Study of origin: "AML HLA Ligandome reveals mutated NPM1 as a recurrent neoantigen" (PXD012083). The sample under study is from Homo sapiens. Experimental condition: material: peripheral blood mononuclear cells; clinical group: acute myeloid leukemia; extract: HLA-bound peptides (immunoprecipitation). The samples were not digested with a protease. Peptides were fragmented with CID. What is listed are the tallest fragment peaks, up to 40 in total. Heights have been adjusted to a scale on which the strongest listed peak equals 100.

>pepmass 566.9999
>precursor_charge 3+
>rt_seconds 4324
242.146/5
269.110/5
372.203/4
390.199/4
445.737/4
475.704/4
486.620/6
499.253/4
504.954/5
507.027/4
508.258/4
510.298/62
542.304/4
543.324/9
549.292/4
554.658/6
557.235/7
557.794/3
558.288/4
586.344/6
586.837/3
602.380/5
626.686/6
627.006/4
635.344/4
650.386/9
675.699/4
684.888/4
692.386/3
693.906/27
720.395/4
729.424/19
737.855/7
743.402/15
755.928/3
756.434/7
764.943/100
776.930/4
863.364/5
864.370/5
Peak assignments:
b3	242.146
y14+++	486.620
b6-H2O	510.298
y11++	586.344
y6	602.380
y12++	650.386
b14++	684.888
y13++	693.906
b15++	720.395
y14++	729.424
y15-H2O++	755.928
y15-NH3++	756.434
y15++	764.943
b16++	776.930
Suggested sequence: AVAASKERNGLSLAALK [almost certain]
PTMs: none
Calculated mass: 1697.9788 Da
Share of listed intensity explained: 67%
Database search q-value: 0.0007
Organism: Homo sapiens
Observed mass: 1697.978 Da
Order taken from the database: A1-V2, E7-L11, S12-A14